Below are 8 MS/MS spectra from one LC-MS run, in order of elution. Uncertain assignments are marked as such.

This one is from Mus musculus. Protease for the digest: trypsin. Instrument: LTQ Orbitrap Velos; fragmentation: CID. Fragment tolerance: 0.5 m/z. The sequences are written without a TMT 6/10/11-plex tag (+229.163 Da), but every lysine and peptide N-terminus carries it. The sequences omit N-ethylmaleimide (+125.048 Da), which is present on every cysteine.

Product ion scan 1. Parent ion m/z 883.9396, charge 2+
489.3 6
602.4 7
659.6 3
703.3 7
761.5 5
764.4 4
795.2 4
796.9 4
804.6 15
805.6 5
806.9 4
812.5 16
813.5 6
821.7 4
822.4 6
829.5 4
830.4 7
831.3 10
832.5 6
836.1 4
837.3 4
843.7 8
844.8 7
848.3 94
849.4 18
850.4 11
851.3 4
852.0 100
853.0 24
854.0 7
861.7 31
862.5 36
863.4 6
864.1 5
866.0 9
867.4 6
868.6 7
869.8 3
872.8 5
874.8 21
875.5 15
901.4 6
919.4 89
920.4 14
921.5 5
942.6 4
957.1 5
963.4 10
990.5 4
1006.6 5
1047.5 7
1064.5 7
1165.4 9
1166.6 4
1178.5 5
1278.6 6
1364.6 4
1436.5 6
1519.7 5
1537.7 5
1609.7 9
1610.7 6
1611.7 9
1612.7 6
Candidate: TGTLTTN[+0.9840]QMSVCR (99%)
Peak annotations: 848.3 y(6), 963.4 y(7), 1064.5 y(8), 1165.4 y(9), 1278.6 y(10), 489.3 b(3), 602.4 b(4), 804.6 b(6), 919.4 b(7), 1047.5 b(8), 1178.5 b(9), 1364.6 b(11), 830.4 y(6)-H2O, 831.3 y(6)-NH3, 901.4 b(7)-H2O, 874.8 parent-H2O²⁺, 805.6 b(6)+i, 832.5 y(6)-NH3+i, 849.4 y(6)+i, 920.4 b(7)+i, 1166.6 y(9)+i

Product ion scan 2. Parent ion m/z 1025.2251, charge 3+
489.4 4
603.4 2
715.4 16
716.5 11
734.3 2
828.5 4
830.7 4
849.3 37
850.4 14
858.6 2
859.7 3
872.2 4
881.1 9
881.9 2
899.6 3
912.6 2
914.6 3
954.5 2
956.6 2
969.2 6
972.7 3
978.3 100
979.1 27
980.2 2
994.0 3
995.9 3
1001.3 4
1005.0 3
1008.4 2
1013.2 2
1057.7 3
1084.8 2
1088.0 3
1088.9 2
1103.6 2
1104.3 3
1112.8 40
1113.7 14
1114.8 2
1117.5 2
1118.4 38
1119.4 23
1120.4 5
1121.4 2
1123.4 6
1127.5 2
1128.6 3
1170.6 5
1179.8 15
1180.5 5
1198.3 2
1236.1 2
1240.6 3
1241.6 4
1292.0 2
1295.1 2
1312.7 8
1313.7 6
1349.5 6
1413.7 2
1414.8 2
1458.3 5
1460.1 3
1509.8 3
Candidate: SSAQMDGPDPSKTPSASAALPELK isolated at M+1 (99%)
Peak annotations: 489.4 y(2), 715.4 y(4), 828.5 y(5), 899.6 y(6), 1057.7 y(8), 1128.6 y(9), 1312.7 y(11), 1413.7 y(12), 978.3 y(15)²⁺, 1112.8 y(18)²⁺, 734.3 b(5), 849.3 b(6), 1118.4 b(9), 881.1 b(13)²⁺, 1008.4 b(16)²⁺, 1179.8 b(20)²⁺, 850.4 b(6)+i, 1119.4 b(9)+i, 1313.7 y(11)+i, 1414.8 y(12)+i

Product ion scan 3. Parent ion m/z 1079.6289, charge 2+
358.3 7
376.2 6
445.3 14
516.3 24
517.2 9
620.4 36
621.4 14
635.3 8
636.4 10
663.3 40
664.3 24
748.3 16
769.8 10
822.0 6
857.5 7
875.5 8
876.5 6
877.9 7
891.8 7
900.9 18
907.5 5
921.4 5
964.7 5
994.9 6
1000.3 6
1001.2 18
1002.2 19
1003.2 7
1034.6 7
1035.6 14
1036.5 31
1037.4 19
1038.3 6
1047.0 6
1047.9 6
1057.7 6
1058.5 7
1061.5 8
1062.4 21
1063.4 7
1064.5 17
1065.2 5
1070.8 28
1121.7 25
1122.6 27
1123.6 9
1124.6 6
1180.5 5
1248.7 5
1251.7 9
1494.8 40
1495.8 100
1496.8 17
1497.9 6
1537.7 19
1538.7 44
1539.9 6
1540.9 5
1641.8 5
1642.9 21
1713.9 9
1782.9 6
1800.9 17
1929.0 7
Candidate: QSAFPFESGKPFK isolated at M+1 (99%)
Peak annotations: 376.2 y(1), 620.4 y(3), 1034.6 y(5), 1121.7 y(6), 1494.8 y(9), 748.3 y(9)²⁺, 1641.8 y(10), 900.9 y(12)²⁺, 445.3 b(2), 516.3 b(3), 663.3 b(4), 907.5 b(6), 1036.5 b(7), 1180.5 b(9), 1537.7 b(10), 1782.9 y(12)-NH3, 635.3 a(4), 517.2 b(3)+i, 621.4 y(3)+i, 1037.4 b(7)+i

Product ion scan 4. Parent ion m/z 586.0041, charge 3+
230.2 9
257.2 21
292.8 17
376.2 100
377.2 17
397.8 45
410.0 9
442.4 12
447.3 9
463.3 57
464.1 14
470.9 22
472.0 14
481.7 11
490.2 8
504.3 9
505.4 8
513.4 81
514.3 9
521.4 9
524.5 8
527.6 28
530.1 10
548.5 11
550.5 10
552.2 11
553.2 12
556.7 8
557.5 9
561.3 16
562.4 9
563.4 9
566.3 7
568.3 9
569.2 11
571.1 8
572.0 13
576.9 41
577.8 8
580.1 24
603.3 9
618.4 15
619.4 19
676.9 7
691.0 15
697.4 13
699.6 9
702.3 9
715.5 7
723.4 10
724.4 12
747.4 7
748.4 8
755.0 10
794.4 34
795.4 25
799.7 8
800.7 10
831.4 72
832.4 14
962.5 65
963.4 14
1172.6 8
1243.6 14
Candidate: LQ[+0.9840]MVEMPLAHK (95%)
Peak annotations: 376.2 y(1), 513.4 y(2), 257.2 y(2)²⁺, 292.8 y(3)²⁺, 697.4 y(4), 794.4 y(5), 397.8 y(5)²⁺, 463.3 y(6)²⁺, 603.3 b(3), 702.3 b(4), 831.4 b(5), 962.5 b(6), 481.7 b(6)²⁺, 530.1 b(7)²⁺, 1172.6 b(8), 1243.6 b(9), 691.0 b(10)²⁺, 566.3 y(3)-H2O, 521.4 b(7)-H2O²⁺, 580.1 parent-H2O³⁺, 377.2 y(1)+i, 514.3 y(2)+i, 832.4 b(5)+i, 963.4 b(6)+i

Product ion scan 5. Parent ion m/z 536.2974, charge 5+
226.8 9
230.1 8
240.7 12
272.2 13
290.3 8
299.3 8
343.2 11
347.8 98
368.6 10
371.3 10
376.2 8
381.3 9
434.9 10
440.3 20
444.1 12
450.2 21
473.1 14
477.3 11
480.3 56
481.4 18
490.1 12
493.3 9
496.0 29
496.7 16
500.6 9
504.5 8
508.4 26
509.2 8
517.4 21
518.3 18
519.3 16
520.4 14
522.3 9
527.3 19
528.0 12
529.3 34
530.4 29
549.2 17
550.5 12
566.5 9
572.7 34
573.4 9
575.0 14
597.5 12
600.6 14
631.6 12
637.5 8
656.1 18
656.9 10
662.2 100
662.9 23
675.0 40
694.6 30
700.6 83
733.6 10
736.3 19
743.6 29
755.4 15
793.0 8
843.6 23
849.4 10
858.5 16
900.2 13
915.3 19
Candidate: LHVN[+0.9840]GQITVHSLDALLCHVPR (98%)
Peak annotations: 272.2 y(2), 371.3 y(3), 508.4 y(4), 736.3 y(5), 849.4 y(6), 631.6 y(10)²⁺, 675.0 y(11)²⁺, 743.6 y(12)²⁺, 793.0 y(13)²⁺, 529.3 y(13)³⁺, 843.6 y(14)²⁺, 900.2 y(15)²⁺, 662.2 y(17)³⁺, 700.6 y(18)³⁺, 343.2 b(1), 480.3 b(2), 240.7 b(2)²⁺, 290.3 b(3)²⁺, 347.8 b(4)²⁺, 376.2 b(5)²⁺, 440.3 b(6)²⁺, 858.5 b(14)²⁺, 572.7 b(14)³⁺, 915.3 b(15)²⁺, 481.4 b(2)+i, 509.2 y(4)+i

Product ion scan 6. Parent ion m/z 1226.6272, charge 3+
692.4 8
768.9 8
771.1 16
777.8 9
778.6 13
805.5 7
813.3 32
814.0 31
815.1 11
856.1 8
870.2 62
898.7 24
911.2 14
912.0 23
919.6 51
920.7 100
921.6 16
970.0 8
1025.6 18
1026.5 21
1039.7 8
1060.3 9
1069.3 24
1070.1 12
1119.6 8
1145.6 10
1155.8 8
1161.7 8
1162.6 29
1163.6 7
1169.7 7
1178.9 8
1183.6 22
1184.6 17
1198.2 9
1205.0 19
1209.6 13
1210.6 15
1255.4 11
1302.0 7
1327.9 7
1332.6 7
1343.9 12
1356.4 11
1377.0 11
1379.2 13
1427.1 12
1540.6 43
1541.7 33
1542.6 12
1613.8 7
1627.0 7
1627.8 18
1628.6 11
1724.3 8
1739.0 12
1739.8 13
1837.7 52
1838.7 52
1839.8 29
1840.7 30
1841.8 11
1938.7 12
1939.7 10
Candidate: RPEFFTFGGNTAALTPLSPSTSENCSAYK isolated at M+1 (90%)
Peak annotations: 1255.4 y(8), 1356.4 y(9), 1540.6 y(11), 771.1 y(11)²⁺, 1627.8 y(12), 1837.7 y(14), 919.6 y(14)²⁺, 1938.7 y(15), 970.0 y(15)²⁺, 1026.5 y(16)²⁺, 1205.0 y(20)²⁺, 777.8 b(12)²⁺, 813.3 b(13)²⁺, 1739.0 b(14), 870.2 b(14)²⁺, 920.7 b(15)²⁺, 1025.6 b(17)²⁺, 1069.3 b(18)²⁺, 1183.6 a(8), 1377.0 b(24)²⁺ or y(24)-H2O²⁺, 1541.7 y(11)+i, 1628.6 y(12)+i, 1739.8 b(14)+i, 1838.7 y(14)+i, 1939.7 y(15)+i

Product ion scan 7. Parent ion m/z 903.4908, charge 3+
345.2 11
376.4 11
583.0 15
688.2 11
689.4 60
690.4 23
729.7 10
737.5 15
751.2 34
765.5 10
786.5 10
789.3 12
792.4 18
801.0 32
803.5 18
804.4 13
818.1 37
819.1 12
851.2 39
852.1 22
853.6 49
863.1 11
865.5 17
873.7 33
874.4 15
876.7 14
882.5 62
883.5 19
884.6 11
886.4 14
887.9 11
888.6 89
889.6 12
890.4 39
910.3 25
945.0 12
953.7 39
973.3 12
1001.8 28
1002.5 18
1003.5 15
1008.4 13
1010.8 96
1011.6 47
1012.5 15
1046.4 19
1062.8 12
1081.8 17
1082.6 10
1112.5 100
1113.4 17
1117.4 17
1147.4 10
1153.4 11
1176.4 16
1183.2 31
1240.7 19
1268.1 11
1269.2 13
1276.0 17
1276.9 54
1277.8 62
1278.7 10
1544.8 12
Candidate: DMAAFNERPIIFALSNPTS[+27.9949]K (50%); else DMAAFNERPIIFALSNPT[+27.9949]SK (35%)
Positional isomers that this scan does not fully resolve.
Peak annotations for the first candidate: 376.4 y(1), 689.4 y(4), 803.5 y(5), 890.4 y(6), 1544.8 y(12), 851.2 y(13)²⁺, 1046.4 y(16)²⁺, 1081.8 y(17)²⁺, 1117.4 y(18)²⁺, 345.2 b(1), 765.5 b(5), 1008.4 b(7), 583.0 b(8)²⁺, 688.2 b(10)²⁺, 818.1 b(12)²⁺, 853.6 b(13)²⁺, 910.3 b(14)²⁺, 953.7 b(15)²⁺, 1010.8 b(16)²⁺, 786.5 y(5)-NH3, 1147.4 b(8)-NH3, 690.4 y(4)+i

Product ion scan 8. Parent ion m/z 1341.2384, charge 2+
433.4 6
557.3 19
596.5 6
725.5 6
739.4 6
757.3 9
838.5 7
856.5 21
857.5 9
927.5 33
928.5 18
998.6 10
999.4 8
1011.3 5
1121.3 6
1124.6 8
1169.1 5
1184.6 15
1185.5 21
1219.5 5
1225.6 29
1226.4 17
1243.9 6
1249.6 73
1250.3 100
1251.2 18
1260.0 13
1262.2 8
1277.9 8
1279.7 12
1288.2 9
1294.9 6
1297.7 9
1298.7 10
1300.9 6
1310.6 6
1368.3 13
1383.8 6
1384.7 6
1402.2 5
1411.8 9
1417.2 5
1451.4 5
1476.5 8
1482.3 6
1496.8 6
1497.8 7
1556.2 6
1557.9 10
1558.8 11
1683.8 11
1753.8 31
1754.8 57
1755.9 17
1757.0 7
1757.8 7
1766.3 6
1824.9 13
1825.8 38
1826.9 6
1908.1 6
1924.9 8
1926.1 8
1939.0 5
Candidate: DPDVTVAPVFLLGESSVEYGK isolated at M+1 (99%)
Peak annotations: 433.4 y(2), 596.5 y(3), 725.5 y(4), 998.6 y(7), 1184.6 y(9), 1297.7 y(10), 1557.9 y(12), 1753.8 y(14), 1824.9 y(15), 557.3 b(3), 757.3 b(5), 856.5 b(6), 927.5 b(7), 1383.8 b(11), 1496.8 b(12), 1279.7 y(10)-H2O, 739.4 b(5)-H2O, 838.5 b(6)-H2O, 857.5 b(6)+i, 928.5 b(7)+i, 999.4 y(7)+i, 1384.7 b(11)+i, 1558.8 y(12)+i